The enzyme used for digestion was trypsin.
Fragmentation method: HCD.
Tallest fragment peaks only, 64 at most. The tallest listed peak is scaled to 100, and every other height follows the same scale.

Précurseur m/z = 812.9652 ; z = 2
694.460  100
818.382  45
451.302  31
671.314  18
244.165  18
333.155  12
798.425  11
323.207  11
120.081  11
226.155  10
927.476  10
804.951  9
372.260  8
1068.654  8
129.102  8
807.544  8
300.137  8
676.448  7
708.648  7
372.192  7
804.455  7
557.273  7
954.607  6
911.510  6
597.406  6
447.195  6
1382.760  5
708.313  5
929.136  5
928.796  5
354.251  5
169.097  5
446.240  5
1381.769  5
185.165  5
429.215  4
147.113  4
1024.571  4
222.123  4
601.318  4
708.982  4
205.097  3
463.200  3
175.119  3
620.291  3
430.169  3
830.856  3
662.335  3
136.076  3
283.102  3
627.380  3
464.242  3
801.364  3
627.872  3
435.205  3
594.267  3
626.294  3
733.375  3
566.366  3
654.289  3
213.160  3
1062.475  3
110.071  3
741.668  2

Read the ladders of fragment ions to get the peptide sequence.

The precursor ion (m/z 812.9652, charge 2+) has a neutral mass of 1623.916 Da.

Take water plus a proton (19.018) as the start and read the y series from the C-terminus:
y1 147.113: +128.095 = K
y2 244.165: +97.052 = P
y3 372.260: +128.095 = K
y5 597.406: +225.146 = a gap that fits K + P (order open)
y6 694.460: +97.054 = P
y7 807.544: +113.084 = L/I
y8 954.607: +147.063 = F
y9 1068.654: +114.047 = N
Interval from the last y ion to the full peptide (MH+): 556.27 = an unassigned stretch

b fragments, read from the N-terminus, starting with one proton (1.007):
b(n) 372.192: +371.185 = an unassigned stretch
b(n) 429.215: +57.023 = G
b(n) 557.273: +128.058 = Q
b(n) 671.314: +114.041 = N
b(n) 818.382: +147.068 = F
b(n) 1381.769: +563.387 = an unassigned stretch
From: last b ion; to: whole peptide (MH+ - H2O); difference: 225.14 = a gap that fits K + P (order open)

What the steps support is {371.185}GQNFLP{225.146}KPK; they leave the rest open. I and L are not distinguished.

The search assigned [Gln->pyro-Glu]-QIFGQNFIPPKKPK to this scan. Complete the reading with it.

Gap 371.185 -> [Gln->pyro-Glu]-QIF (371.185)
Gap 225.146 -> PK (225.148)
The peptide's calculated mass is 1623.914 Da.

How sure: 99%
Marked peaks:
120.08 → imm F
129.10 → y1-H2O+
147.11 → y1+
205.10 → internal FG
226.16 → y2-H2O+
244.17 → y2+
323.21 → internal PPK
333.16 → internal FGQ
354.25 → y3-H2O+
372.19 → b3+
372.26 → y3+
429.22 → b4+
446.24 → internal IFGQ
447.20 → internal FGQN
451.30 → internal PPKK
557.27 → b5+
597.41 → y5+
654.29 → b6-NH3+
671.31 → b6+
694.46 → y6+
804.46 → p-NH3++
804.95 → p-NH3++ isotope
807.54 → y7+
818.38 → b7+
954.61 → y8+
1068.65 → y9+
1381.77 → b12+